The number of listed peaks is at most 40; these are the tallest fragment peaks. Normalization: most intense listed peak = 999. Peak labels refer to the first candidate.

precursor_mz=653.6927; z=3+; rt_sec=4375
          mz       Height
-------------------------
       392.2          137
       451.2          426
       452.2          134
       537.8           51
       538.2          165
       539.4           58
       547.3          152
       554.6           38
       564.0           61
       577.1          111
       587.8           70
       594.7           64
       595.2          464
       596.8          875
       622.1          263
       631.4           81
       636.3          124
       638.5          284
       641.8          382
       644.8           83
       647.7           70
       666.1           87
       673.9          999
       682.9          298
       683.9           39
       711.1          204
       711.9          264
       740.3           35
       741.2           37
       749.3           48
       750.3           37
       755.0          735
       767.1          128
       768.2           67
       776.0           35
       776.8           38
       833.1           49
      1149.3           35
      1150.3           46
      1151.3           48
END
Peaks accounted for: [(673.9, "b11-H2O++"), (596.8, "b9++"), (755.0, "b13++"), (595.2, "y3+"), (451.2, "y1+"), (682.9, "b11++"), (711.1, "b12++"), (538.2, "y2+"), (547.3, "b8++"), (392.2, "b1+"), (452.2, "y1+ M+1"), (577.1, "y3-H2O+"), (587.8, "b9-H2O++"), (564.0, "y8++"), (539.4, "y2+ M+1"), (749.3, "y5-H2O+"), (554.6, "y8-H2O++")]
Peptide: [TMTpro]-SSPEAGPYVTAGSK[TMTpro] [firm]
PTMs: a TMTpro tag on the N-terminus and a TMTpro tag on K14
Elemental formula: C74[13C]14H141N17[15N]4O28
Calculated mass: 1958.0606 Da
Bond coverage: 7 of 13
Neutral mass: 1958.056 Da
Termini: one end was not made by the enzyme
Residues whose order the peaks leave open: S2-G6, P7-Y8, T10-A11

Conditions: The specimen is from Bacillus phage SPO1. The study asks which proteins in Bacillus phage SPO1-infected cell lysate bind the bacterial immune signal 3′3′-cGAMP, as part of discovering the anti-CBASS protein Acb4. Lysates were incubated with buffer, 3′3′-cGAMP or 3′3′-cGG, heated across a temperature gradient, and the soluble proteins were compared by TMT-multiplexed proteome integral solubility alteration (PISA) proteomics. Conditions of this sample: material: phage-infected cell lysate; extract: soluble protein after heat treatment (PISA); multiplexed conditions: buffer control, 3′3′-cGAMP 200 µM, 3′3′-cGG 200 µM; heat gradient 48–58 °C. The protein sample was treated with trypsin for digestion. Acquisition: CID on Orbitrap Eclipse. Fragment m/z values are accurate only to about 0.5.